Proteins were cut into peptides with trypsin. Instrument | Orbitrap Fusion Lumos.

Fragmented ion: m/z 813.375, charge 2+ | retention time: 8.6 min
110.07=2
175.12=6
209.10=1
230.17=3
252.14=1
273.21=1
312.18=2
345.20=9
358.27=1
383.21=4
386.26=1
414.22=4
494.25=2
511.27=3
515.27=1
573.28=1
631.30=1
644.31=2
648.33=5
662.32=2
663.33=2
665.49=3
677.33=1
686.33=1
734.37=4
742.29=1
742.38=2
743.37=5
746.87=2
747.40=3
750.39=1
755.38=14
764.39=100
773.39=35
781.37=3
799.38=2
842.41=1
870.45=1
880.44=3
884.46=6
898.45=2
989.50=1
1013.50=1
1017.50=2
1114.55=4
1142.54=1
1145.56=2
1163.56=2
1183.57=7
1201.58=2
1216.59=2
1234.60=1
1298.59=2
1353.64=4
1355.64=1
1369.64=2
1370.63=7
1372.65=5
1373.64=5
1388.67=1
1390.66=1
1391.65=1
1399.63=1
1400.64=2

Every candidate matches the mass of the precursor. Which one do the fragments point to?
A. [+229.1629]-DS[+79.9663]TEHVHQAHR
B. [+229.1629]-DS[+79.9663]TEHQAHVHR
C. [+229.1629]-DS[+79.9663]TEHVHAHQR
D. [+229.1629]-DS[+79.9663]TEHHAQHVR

A, namely [+229.1629]-DS[+79.9663]TEHVHQAHR.

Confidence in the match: firm
Annotated peaks: y_1 (175.12), y_2 (312.18), y_3 (383.21), y_4 (511.27), y_5 (648.33), y_6 (747.40), y_7 (884.46), y_8 (1013.50), y_9 (1114.55), b_1 (345.20), b_4 (742.29), y_4-NH3 (494.25), y_5-NH3 (631.30), y_10-H3PO4 (1183.57), b_2-H3PO4 (414.22), b_3-H3PO4 (515.27), b_4-H3PO4 (644.31), b_5-H3PO4 (781.37), b_6-H3PO4 (880.44), b_7-H3PO4 (1017.50), b_8-H3PO4 (1145.56), b_8-H3PO4 2+ (573.28), b_9-H3PO4 (1216.59), b_10-H3PO4 (1353.64), b_10-H3PO4 2+ (677.33), parent-H3PO4 2+ (764.39), int AH (209.10), immonium H (110.07), whole tag (230.17)